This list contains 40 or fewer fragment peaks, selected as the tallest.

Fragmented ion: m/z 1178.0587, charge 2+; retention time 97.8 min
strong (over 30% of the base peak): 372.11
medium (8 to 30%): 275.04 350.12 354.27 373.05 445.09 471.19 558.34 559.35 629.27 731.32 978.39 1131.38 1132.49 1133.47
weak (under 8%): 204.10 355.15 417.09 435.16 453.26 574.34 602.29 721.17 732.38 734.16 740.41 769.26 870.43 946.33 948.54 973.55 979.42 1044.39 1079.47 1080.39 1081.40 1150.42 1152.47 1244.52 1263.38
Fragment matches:
| m/z | ion |
|---|---|
| 204.10 | y(2) |
| 372.11 | y(4) |
| 471.19 | y(5) |
| 602.29 | y(6) |
| 731.32 | y(7) |
| 973.55 | y(9) |
| 1044.39 | y(10) |
| 1131.38 | y(11) |
| 1244.52 | y(12) |
| 350.12 | b(3) |
| 721.17 | b(6) |
| 453.26 | y(5)-H2O |
| 445.09 | b(4)-H2O |
| 946.33 | b(8)-H2O |
| 435.16 | a(4) |
| 275.04 | y(3) or b(2)-H2O |
| 373.05 | y(4) 13C |
| 732.38 | y(7) 13C |
Likeliest peptide: EYGIEEQDFLSAEIEMVPAGK (0.99)
Modified residues: none; Molecular formula: C104H159N23O37S; Calculated mass: 2354.0988 Da; Error: +1.7 ppm; Share of listed intensity explained: 60%; Bonds covered: 11 of 20; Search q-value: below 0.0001; Protein match: M18 family aminopeptidase (HMPREF0389_00449, D6GS92); Location: 219-239; Organism: Filifactor alocis; Observed mass: 2354.103 Da; Order taken from the database: E1-G3, I4-E6, Q7-F9, E13-I14, P18-A19, G20-K21

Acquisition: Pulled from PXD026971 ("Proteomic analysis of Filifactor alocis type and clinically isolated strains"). Sample species: Filifactor alocis. Sample details: material: cells; medium: fastidious anaerobe agar; time: 3 days; extract: tryptic digest (PreOmics iST). Protease: trypsin. Spectra from Orbitrap Fusion, fragmentation method HCD. MS2 resolution: low (0.5 m/z tolerance).